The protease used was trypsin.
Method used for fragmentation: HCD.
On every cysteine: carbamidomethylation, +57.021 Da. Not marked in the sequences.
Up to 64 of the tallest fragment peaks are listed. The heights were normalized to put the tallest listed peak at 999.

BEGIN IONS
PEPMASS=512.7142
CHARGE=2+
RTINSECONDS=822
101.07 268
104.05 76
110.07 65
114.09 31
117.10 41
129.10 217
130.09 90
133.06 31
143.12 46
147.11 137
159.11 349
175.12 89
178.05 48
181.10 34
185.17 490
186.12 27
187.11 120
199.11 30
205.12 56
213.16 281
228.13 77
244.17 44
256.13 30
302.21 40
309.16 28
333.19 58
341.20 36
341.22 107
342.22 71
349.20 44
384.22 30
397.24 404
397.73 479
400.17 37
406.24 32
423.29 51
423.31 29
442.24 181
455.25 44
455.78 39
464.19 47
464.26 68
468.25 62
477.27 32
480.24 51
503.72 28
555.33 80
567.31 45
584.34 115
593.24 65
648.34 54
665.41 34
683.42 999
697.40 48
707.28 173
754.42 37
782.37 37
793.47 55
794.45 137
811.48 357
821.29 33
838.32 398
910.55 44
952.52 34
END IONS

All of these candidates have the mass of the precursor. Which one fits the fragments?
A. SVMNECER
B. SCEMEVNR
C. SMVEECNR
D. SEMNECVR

Answer: A

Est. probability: 99%
What each peak is: y1 175.12, y3 464.19, y4 593.24, y5 707.28, y6 838.32, b2 187.11, y6-NH3 821.29, a2 159.11, imm. M 104.05